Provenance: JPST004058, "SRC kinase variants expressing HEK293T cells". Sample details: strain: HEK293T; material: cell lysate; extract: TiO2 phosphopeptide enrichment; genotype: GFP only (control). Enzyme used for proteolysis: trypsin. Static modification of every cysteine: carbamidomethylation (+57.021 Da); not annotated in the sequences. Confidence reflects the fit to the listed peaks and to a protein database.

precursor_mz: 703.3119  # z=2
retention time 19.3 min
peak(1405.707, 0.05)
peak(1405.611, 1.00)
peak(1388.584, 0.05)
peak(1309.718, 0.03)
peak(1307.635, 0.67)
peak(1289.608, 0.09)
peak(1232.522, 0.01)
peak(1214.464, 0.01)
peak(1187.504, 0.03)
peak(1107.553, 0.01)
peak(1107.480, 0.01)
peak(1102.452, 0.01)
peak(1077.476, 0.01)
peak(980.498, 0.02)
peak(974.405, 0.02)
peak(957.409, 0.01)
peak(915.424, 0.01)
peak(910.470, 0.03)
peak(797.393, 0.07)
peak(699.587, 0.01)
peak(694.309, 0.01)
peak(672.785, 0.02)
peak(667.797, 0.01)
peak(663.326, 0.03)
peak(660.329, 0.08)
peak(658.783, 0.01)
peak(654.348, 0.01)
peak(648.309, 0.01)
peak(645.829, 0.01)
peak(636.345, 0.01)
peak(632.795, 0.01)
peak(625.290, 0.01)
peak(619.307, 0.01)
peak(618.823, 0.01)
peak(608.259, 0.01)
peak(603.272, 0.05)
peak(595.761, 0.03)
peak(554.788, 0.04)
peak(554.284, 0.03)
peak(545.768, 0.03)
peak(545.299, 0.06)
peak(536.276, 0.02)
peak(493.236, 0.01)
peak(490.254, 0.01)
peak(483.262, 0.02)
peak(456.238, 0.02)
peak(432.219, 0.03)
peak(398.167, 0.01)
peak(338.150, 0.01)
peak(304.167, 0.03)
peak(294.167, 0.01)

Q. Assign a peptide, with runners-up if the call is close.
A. AEQS[+79.9663]LHDLQER
Probability correct: 99%
Also possible: none

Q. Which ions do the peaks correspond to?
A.
304.167 y(2)
398.167 b(4)-H3PO4
432.219 y(3)
490.254 y(8)-H3PO4 2+
545.299 y(4)
554.284 y(9)-H3PO4 2+
554.788 y(9)-H3PO4 2+ isotope
603.272 y(9) 2+
648.309 b(6)-H3PO4
658.783 y(10)-H2O 2+
660.329 y(5)
667.797 y(10) 2+
694.309 p-H2O 2+
797.393 y(6)
910.470 y(7)
974.405 b(8)
1077.476 y(8)
1102.452 b(9)
1107.553 y(9)-H3PO4
1187.504 y(9)-H2O
1214.464 b(10)-NH3
1405.611 p